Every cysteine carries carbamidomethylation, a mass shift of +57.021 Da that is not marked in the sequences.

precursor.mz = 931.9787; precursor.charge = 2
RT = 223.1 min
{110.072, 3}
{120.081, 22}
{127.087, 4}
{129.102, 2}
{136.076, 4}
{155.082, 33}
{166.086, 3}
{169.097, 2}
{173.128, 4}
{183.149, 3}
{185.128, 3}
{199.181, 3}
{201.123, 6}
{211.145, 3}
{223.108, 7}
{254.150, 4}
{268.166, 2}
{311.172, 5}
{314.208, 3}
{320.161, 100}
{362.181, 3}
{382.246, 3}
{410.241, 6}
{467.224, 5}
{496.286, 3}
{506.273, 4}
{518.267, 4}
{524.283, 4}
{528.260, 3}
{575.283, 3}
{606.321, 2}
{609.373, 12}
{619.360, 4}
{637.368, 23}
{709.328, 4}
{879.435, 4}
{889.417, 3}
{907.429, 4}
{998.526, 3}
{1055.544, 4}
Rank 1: PGVGVGGIPTYGVGAGGFPGF
Match confidence: 0.99
Competing matches: none close
Chemical formula: C88H127N21O24
Calculated monoisotopic mass: 1861.9363 Da
Precursor mass error: +3.5 ppm
Matched intensity: 83%
Source protein: Elastin (ELN, P15502)
Residues: 387-407
Peak identities:
* 120.08 = F immonium
* 127.09 = a2
* 136.08 = Y immonium
* 155.08 = b2
* 166.09 = y1
* 183.15 = int IP-CO
* 211.15 = int IP
* 223.11 = y2
* 254.15 = b3
* 268.17 = int GIP
* 311.17 = b4
* 320.16 = y3
* 382.25 = a5
* 410.24 = b5
* 496.29 = a7
* 506.27 = b7-H2O
* 524.28 = b7
* 575.28 = int PTYGVG
* 609.37 = a8
* 619.36 = b8-H2O
* 637.37 = b8
* 709.33 = y8
* 998.53 = b11
* 1055.54 = b12

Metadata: Sample origin: Homo sapiens. Sample details: material: formalin-fixed paraffin-embedded tumor tissue; clinical group: diffuse large B-cell lymphoma; mixed: patient tumor and super-SILAC cell line standard; extract: tryptic peptides, strong anion exchange fractionation. Fragmentation was done with HCD.